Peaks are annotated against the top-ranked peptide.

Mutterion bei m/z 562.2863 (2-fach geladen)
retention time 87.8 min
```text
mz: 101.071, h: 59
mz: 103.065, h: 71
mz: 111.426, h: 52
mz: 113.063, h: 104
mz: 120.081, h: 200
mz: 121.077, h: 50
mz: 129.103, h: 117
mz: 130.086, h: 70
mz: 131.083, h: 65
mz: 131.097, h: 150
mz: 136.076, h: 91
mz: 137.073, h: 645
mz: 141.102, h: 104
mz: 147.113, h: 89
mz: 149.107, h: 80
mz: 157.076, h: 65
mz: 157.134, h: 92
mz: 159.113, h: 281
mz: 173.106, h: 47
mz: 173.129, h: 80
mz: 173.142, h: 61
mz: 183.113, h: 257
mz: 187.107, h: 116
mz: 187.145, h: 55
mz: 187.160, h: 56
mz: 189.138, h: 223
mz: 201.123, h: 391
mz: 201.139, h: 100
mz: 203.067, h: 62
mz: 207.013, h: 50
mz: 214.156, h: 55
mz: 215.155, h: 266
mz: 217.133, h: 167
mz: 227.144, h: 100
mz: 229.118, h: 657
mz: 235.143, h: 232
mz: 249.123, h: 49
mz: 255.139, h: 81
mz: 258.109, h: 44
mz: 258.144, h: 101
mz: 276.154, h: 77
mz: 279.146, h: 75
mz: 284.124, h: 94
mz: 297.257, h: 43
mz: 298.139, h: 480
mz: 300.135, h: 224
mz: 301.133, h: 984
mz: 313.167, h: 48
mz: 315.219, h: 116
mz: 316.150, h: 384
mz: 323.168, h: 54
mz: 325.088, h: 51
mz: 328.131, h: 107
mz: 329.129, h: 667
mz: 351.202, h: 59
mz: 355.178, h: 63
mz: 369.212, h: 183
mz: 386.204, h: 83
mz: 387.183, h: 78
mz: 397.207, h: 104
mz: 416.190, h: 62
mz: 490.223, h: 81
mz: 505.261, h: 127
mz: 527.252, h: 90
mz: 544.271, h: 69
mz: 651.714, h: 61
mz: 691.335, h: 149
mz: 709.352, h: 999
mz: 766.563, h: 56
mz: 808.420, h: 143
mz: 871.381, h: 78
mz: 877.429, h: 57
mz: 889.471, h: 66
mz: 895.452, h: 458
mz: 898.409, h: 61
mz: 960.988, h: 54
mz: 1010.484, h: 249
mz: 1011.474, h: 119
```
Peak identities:
y1 +K: 147.113
y2 +E: 276.154
y4 +TQ: 505.261
y6 +FG: 709.352
y6++: 355.178
y7 +V: 808.420
y8 +S: 895.452
y9 +D: 1010.484
b2 +LD: 229.118
b3 +S: 316.150
y1-H2O: 129.103
y1-NH3: 130.086
y2-H2O: 258.144
y3-H2O: 386.204
y6-H2O: 691.335
b3-H2O: 298.139
b4-H2O: 397.207
a2: 201.123
immonium Q: 101.071
immonium F: 120.081
Best candidate: LDSVFGTQEK
Posterior probability: 0.99
Alternatives: none found
Share of listed intensity explained: 40% | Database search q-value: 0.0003 | Protein: Large ribosomal subunit protein uL4 C-terminal domain-containing protein (LOC112273350, A9S181) | Precursor neutral mass: 1122.558 Da

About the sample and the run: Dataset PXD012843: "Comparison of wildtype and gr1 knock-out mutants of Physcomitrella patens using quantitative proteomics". Derived from Physcomitrium patens. The study asks how loss of the plastid/mitochondrial glutathione reductase GR1 affects the moss proteome and redox balance. Wild-type background (redox sensor line) and gr1 knockout protonema were metabolically labelled with 15N and mixed, under low light or after 1 h of high light, with one label swap per light condition. Sample conditions: material: protonema; treatment: high light; time: 1 h; mixed genotypes: wild type background (plastid roGFP2 sensor line) and gr1 knockout. Digestion enzyme: trypsin. The mass spectrometer used was Q Exactive, with HCD as the fragmentation method.